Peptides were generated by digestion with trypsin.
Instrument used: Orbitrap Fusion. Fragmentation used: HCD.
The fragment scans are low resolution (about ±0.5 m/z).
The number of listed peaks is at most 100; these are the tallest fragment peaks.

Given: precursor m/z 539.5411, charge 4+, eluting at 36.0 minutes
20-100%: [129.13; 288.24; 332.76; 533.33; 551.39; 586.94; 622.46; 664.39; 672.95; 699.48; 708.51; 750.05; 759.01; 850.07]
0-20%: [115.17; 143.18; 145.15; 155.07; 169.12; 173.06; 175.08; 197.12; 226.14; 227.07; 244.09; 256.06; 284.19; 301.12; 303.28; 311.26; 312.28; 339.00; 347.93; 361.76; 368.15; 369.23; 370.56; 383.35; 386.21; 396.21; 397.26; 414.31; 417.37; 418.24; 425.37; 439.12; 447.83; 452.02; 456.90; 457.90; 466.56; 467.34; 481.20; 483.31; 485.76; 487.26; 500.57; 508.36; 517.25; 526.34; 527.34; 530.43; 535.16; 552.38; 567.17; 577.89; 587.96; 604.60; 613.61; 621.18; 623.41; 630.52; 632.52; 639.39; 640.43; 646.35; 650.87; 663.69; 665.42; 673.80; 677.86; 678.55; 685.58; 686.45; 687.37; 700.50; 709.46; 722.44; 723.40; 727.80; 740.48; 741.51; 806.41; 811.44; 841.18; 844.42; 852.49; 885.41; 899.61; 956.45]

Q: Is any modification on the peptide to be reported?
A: Negative.

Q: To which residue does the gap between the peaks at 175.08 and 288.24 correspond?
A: The distance between the peaks is 113.16, which fits the residue mass of leucine or isoleucine (L/I), 113.08.

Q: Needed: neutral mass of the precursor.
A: It comes to 2154.135 Da, via (m/z − 1.00728) × 4.

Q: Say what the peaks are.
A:
m/z 175.08: y1
m/z 288.24: y2
m/z 844.42: y7
m/z 551.39: y9^2
m/z 586.94: y10^2
m/z 622.46: y11^2
m/z 672.95: y12^2
m/z 708.51: y13^2
m/z 759.01: y14^2
m/z 115.17: b2
m/z 526.34: b6
m/z 639.39: b7
m/z 740.48: b8
m/z 811.44: b9
m/z 456.90: b10^2
m/z 699.48: y13-H2O^2
m/z 750.05: y14-H2O^2
m/z 850.07: y16-H2O^2
m/z 226.14: b3-NH3
m/z 508.36: b6-H2O
m/z 722.44: b8-H2O
m/z 447.83: b10-H2O^2
m/z 535.16: precursor-H2O^4
m/z 527.34: b6+i
m/z 640.43: b7+i
m/z 741.51: b8+i

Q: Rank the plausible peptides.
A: GGKPVSLTATAATRPSNEELR
Est. probability: 99%

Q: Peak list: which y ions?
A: y1, y2, y7, y9, y10, y11, y12, y13 and y14.

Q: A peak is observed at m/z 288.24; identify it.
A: The peak at m/z 288.24 belongs to y2, i.e. the last 2 residues (LR), charge 1+.